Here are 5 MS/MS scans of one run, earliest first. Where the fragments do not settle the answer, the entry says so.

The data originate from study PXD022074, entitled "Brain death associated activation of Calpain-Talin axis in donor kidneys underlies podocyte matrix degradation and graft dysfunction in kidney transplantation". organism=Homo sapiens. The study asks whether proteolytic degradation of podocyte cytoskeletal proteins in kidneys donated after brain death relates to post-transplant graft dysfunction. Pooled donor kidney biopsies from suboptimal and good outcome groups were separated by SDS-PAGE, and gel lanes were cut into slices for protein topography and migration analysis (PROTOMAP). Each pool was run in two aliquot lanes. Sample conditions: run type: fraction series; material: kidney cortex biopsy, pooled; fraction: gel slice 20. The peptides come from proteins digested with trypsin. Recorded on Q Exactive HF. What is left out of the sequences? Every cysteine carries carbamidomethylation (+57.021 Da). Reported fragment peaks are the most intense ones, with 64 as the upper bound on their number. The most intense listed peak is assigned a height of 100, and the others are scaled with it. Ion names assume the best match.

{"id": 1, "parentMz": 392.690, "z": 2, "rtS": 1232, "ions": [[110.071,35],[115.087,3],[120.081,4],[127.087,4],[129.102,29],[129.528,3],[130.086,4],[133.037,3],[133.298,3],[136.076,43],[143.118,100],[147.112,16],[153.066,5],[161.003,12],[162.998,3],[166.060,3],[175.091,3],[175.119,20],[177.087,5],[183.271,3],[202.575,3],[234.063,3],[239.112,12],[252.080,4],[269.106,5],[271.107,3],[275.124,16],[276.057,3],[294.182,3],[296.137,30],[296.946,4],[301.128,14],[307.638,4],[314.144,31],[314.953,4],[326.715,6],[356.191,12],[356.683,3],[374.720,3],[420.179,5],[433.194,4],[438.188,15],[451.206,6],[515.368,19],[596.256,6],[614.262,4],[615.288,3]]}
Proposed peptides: no reliable match

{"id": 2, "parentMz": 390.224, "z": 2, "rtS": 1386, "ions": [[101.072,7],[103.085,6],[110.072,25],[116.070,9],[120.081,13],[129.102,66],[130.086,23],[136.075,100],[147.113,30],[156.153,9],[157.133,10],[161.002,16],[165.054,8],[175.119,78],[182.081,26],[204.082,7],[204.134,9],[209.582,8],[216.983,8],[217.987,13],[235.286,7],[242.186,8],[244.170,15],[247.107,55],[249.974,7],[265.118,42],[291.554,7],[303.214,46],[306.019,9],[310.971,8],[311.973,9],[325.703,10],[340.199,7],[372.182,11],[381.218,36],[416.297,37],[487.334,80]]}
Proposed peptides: no confident match

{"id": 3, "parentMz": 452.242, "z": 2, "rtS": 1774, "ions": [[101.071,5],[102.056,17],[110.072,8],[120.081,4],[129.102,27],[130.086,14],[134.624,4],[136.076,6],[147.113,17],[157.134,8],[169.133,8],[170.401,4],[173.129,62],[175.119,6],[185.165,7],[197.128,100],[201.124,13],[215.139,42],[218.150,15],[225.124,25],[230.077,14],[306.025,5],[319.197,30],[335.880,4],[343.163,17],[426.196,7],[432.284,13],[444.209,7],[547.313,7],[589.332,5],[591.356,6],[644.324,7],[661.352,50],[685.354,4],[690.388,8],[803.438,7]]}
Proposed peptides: none found

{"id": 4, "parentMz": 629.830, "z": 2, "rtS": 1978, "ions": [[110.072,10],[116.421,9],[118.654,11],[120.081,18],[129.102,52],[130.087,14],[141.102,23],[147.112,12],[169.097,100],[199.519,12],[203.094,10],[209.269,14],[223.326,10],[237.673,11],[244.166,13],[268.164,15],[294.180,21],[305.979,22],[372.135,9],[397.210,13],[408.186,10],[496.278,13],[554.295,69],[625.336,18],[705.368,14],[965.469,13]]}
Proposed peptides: no reliable match

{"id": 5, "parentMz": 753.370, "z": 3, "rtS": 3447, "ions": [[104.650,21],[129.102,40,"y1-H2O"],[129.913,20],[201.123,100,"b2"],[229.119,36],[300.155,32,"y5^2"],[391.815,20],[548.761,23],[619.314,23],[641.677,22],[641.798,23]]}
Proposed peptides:
- VTVTSSPIRGAGDGMETEEPPK (uncertain)
- EVAPRLAFATM(+15.99)FNSSEQSQK as its M+1 isotope (outside chance)